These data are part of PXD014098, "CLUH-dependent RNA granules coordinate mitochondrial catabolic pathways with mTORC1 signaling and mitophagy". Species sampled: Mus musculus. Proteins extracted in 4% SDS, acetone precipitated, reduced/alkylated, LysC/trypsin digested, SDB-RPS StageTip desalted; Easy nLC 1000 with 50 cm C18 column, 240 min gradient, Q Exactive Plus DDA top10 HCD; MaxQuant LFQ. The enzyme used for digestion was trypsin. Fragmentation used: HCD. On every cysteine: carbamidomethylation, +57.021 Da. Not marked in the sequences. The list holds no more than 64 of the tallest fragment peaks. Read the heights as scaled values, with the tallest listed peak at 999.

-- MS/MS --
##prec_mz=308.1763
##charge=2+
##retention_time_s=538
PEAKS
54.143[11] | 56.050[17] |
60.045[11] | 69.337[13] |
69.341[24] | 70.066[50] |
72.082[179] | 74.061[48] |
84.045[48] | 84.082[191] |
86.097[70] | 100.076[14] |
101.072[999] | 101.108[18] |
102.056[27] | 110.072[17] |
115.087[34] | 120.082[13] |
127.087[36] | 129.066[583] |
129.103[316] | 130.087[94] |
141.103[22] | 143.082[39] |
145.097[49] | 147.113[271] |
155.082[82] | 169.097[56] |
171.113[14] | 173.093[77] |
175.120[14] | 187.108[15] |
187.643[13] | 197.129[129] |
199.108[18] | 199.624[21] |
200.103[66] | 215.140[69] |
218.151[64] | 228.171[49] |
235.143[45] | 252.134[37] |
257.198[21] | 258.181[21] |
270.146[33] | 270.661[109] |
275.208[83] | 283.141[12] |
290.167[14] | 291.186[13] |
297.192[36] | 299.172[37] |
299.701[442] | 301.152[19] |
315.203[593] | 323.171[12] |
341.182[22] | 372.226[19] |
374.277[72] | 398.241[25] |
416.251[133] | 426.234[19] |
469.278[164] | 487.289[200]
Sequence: GAATPAK
Confidence: near certain, 98%
Monoisotopic mass: 614.3388 Da
Precursor error: -1.2 ppm
Source protein: Nucleolin (Ncl, P09405)
Protein positions: 126-132
Neutral mass: 614.338 Da
Residues whose order the peaks leave open: G1-A2
Ions assigned: immonium P (70.07); immonium T (74.06); immonium K-NH3 (84.08); a2+ (101.07); immonium K (101.11); AA-CO internal (115.09); b2+ (129.07); y1-H2O+ (129.10); y1-NH3+ (130.09); PA-CO internal (141.10); AA internal (143.08); AT-CO internal (145.10); y1+ (147.11); AT-H2O internal (155.08); PA internal (169.10); TP-CO internal (171.11); AT internal (173.09); TP internal (199.11); y4-H2O++ (199.62); b3+ (200.10); y2+ (218.15); y5-H2O++ (235.14); ATP-H2O internal (252.13); ATP internal (270.15); y6-H2O++ (270.66); b4-H2O+ (283.14); y3-H2O+ (297.19); parent-H2O++ (299.17); b4+ (301.15); y3+ (315.20); AATP internal (341.18); y4-H2O+ (398.24); y4+ (416.25); y5-H2O+ (469.28); y5+ (487.29)